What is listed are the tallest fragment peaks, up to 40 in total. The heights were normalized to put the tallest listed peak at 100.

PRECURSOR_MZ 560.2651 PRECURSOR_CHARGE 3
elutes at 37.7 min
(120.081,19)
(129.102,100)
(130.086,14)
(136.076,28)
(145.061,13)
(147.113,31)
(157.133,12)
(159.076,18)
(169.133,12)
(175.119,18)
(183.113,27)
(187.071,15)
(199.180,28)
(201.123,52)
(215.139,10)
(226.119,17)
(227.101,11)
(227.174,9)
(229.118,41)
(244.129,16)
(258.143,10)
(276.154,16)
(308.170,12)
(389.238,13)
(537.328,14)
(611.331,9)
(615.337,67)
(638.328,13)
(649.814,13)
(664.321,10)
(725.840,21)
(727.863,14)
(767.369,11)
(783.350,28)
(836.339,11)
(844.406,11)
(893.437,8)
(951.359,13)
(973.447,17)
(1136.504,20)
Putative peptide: LDADKYENDPELEK (almost certain)
Calculated mass: 1677.7734 Da
Mass error: +0.1 ppm
Bond coverage: 9 of 13
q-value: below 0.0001
Species: Homo sapiens
Observed mass: 1677.773 Da
Residues whose order the peaks leave open: A3-K5, N8-D9, P10-E11
What each peak is:
129.102,y1-H2O
615.337,y5
201.123,a2
229.118,b2
147.113,y1
783.350,y13²⁺
136.076,Y immonium
725.840,y12²⁺
1136.504,y9
159.076,int DA-CO
973.447,y8
276.154,y2
244.129,int DK
187.071,int DA
130.086,y1-NH3
389.238,y3
308.170,y5²⁺
844.406,y7
227.101,int PE
258.143,y2-H2O

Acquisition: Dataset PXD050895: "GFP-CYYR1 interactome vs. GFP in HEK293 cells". Sample origin: Homo sapiens. GFP-Trap pull-down from transfected HEK293 lysates, on-bead trypsin/LysC digestion, C18 StageTip desalting; nanoLC (50 cm C18, 91 min gradient) on Q Exactive HF-X, data-dependent top-20 HCD, label-free quantification. Recorded for this sample: strain: HEK293; material: cell lysate; extract: GFP-Trap affinity pull-down. Protein cleavage by trypsin. The instrument in this experiment was Q Exactive HF-X; ions were fragmented by HCD.